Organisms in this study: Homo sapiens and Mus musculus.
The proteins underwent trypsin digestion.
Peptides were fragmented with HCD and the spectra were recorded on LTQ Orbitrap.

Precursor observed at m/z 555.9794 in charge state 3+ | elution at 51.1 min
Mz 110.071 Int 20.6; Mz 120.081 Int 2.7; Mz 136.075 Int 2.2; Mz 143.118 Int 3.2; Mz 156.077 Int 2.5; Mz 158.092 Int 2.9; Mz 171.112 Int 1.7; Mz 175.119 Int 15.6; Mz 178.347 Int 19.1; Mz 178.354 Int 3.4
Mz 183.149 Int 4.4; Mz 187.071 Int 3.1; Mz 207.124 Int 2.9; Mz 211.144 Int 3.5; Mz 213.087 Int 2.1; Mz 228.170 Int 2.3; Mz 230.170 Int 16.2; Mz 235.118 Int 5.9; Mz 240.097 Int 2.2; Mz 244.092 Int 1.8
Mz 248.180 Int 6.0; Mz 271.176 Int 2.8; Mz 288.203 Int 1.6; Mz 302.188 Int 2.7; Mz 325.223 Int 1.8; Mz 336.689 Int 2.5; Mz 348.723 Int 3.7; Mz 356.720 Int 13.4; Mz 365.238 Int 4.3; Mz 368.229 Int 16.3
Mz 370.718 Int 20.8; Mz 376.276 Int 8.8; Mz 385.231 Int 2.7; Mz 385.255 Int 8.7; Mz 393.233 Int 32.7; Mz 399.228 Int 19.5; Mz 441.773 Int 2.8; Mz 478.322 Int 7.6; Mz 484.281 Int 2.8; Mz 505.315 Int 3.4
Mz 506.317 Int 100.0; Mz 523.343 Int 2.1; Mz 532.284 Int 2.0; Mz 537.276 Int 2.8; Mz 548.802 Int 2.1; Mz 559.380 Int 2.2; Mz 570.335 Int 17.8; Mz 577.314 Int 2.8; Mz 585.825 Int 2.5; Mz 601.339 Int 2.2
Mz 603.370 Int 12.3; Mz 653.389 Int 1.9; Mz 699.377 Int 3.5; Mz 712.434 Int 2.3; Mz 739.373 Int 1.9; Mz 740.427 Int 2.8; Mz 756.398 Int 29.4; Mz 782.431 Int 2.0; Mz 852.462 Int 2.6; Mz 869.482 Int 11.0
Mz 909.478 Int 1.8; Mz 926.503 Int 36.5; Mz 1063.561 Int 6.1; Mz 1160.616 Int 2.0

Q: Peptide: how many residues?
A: 13 amino acid residues.

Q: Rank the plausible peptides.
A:
#1 [TMT6plex]-YLPHGLGEGQPLR: almost certain

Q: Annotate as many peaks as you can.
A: 175.119 [y(1)+], 288.203 [y(2)+], 385.255 [y(3)+], 570.335 [y(5)+], 699.377 [y(6)+], 756.398 [y(7)+], 869.482 [y(8)+], 926.503 [y(9)+], 1063.561 [y(10)+], 532.284 [y(10)++], 1160.616 [y(11)+], 393.233 [b(1)+], 506.317 [b(2)+], 603.370 [b(3)+], 740.427 [b(4)+], 370.718 [b(4)++], 399.228 [b(5)++], 484.281 [b(7)++], 548.802 [b(8)++], 577.314 [b(9)++], 158.092 [y(1)-NH3+], 271.176 [y(2)-NH3+], 368.229 [y(3)-NH3+], 739.373 [y(7)-NH3+], 852.462 [y(8)-NH3+], 909.478 [y(9)-NH3+], 365.238 [a(1)+], 478.322 [a(2)+], 712.434 [a(4)+], 143.118 [int(GL-CO)], 171.112 [int(GL)], 183.149 [int(LP-CO)], 187.071 [int(GE)], 207.124 [int(PH-CO)], 211.144 [int(LP)], 235.118 [int(PH)], 244.092 [int(GEG)], 110.071 [imm. H], 136.075 [imm. Y], 230.170 [tag ion]

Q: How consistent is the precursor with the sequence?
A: Theoretical m/z = 555.9807, thus error = -2.3 ppm.

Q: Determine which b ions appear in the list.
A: b1, b2, b3, b4, b5, b7, b8 and b9.